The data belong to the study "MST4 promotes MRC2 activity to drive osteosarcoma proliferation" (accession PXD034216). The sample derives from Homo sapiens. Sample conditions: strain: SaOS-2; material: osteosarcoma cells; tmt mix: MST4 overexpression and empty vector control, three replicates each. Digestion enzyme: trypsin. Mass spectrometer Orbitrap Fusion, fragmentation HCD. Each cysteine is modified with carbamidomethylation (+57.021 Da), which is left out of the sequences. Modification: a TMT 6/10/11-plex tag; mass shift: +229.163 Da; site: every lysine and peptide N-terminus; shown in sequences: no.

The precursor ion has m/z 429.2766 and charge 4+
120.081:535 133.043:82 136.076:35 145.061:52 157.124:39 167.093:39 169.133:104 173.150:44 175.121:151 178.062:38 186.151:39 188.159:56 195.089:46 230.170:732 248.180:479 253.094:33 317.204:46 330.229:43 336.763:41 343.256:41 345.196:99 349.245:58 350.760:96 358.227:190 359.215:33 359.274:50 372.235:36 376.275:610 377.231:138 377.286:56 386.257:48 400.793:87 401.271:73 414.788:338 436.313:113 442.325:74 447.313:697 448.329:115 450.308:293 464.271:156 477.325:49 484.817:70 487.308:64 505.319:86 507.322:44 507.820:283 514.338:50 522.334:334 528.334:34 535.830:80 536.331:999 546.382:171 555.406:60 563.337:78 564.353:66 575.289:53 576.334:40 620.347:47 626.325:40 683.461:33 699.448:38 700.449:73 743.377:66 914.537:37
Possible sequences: {"KLQAN[Deamidated]GPVAK": "very high, 99%"}
Elemental formula: C69[13C]12H139N16[15N]3O20
Calculated mass: 1713.0757 Da
Explained intensity: 48%
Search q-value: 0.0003
Taxon: Homo sapiens
Observed mass: 1713.077 Da
Stretches of unproven order: K1-L2
Interpreted peaks: 230.17: tag ion | 350.76: b2²⁺ | 376.28: y1 | 414.79: b3²⁺ | 447.31: y2 | 450.31: b4²⁺ | 507.82: b5²⁺ | 536.33: b6²⁺ | 546.38: y3 | 700.45: y5